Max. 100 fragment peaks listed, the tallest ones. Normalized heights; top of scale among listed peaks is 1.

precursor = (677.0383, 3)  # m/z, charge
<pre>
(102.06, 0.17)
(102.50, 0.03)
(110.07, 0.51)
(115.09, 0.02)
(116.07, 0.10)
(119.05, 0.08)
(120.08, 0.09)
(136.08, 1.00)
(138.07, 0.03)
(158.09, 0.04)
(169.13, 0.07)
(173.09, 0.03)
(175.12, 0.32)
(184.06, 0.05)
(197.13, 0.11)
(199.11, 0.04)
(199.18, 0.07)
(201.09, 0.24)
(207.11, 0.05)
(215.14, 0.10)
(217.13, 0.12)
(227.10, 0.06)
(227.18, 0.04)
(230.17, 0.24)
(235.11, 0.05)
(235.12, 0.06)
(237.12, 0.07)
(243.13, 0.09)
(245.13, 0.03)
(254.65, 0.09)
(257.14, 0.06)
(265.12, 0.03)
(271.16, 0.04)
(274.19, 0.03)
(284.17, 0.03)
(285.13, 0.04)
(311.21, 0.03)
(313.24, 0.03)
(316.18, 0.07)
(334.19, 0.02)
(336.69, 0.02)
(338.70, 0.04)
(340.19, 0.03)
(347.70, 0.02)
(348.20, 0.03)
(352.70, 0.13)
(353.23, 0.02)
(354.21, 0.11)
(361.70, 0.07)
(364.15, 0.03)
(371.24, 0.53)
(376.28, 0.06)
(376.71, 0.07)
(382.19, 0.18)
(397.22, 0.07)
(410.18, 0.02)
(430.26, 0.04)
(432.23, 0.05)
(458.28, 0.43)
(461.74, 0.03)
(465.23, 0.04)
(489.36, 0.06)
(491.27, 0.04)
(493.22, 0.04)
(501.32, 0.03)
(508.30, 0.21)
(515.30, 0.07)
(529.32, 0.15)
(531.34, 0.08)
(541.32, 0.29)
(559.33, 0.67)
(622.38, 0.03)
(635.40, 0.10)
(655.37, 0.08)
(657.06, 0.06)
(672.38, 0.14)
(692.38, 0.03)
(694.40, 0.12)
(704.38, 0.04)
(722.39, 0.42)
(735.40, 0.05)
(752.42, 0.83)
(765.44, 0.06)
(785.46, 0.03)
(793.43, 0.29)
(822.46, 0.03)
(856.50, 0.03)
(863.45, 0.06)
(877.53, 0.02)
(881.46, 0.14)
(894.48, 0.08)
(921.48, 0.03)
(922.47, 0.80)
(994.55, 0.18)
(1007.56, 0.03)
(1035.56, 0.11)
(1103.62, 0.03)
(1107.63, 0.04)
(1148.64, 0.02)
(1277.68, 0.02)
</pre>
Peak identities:
| m/z | ion |
|---|---|
| 102.06 | Imm-E |
| 110.07 | Imm-H |
| 120.08 | Imm-F |
| 136.08 | Imm-Y |
| 158.09 | y1-NH3 |
| 169.13 | internal-PV-CO |
| 173.09 | internal-AE-CO |
| 175.12 | y1 |
| 197.13 | internal-PV |
| 199.11 | internal-EP-CO |
| 199.18 | internal-IL-CO |
| 201.09 | internal-AE |
| 207.11 | internal-YA-CO |
| 215.14 | internal-EI-CO |
| 217.13 | internal-PF-CO |
| 227.10 | internal-EP |
| 227.18 | internal-IL |
| 230.17 | whole tag |
| 235.11 | internal-YA |
| 235.12 | internal-HP |
| 237.12 | internal-TY-CO |
| 243.13 | internal-EI |
| 245.13 | internal-PF |
| 254.65 | y4(2+) |
| 257.14 | internal-FH-CO |
| 265.12 | internal-TY |
| 271.16 | b2-H2O(2+) |
| 274.19 | y2 |
| 285.13 | internal-FH |
| 334.19 | internal-HPV |
| 340.19 | internal-LEP |
| 352.70 | b3-H2O(2+) |
| 353.23 | y3-H2O |
| 354.21 | y3-NH3 |
| 361.70 | b3(2+) |
| 364.15 | internal-YAE |
| 371.24 | y3 |
| 376.71 | y6(2+) |
| 382.19 | internal-PFH |
| 397.22 | b4(2+) |
| 432.23 | y7-H2O(2+) |
| 458.28 | b1 |
| 461.74 | b5(2+) |
| 491.27 | y4-NH3 |
| 508.30 | y4 |
| 531.34 | a2 |
| 541.32 | b2-H2O |
| 559.33 | b2 |
| 655.37 | y5 |
| 694.40 | a3 |
| 704.38 | b3-H2O |
| 722.39 | b3 |
| 735.40 | y6-NH3 |
| 752.42 | y6 |
| 765.44 | a4 |
| 793.43 | b4 |
| 863.45 | y7-H2O |
| 881.46 | y7 |
| 894.48 | a5 |
| 922.47 | b5 |
| 994.55 | y8 |
| 1007.56 | a6 |
| 1035.56 | b6 |
| 1107.63 | y9 |
| 1148.64 | b7 |
| 1277.68 | b8 |
Likeliest peptide: [+229.1629]-K[+100.0160]TYAEILEPFHPVR, high
Modified residues: a TMT 6/10/11-plex tag on the N-terminus and succinylation on K1
Molecular formula: C92[13C]4H146N21[15N]O26
Calculated monoisotopic mass: 2028.0883 Da
Bonds covered: 13 of 13
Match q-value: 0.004
Source protein: NADH dehydrogenase [ubiquinone] 1 subunit C2 (Ndufc2, Q9CQ54)
Protein positions: 107-120
Measured neutral mass: 2028.093 Da
Order not fixed by the main ion series: none

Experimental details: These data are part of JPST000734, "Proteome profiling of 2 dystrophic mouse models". The sample derives from Mus musculus. The sample: strain: C57BL/6 background; material: tibialis anterior muscle; health: mixed: healthy and Duchenne muscular dystrophy models; time: 80 weeks of age; multiplexed genotypes: wild type, mdx, mdx52 (3 mice each); fraction: IEF fraction 66. The digesting enzyme was trypsin. The instrument in this experiment was Q Exactive; ions were fragmented by HCD.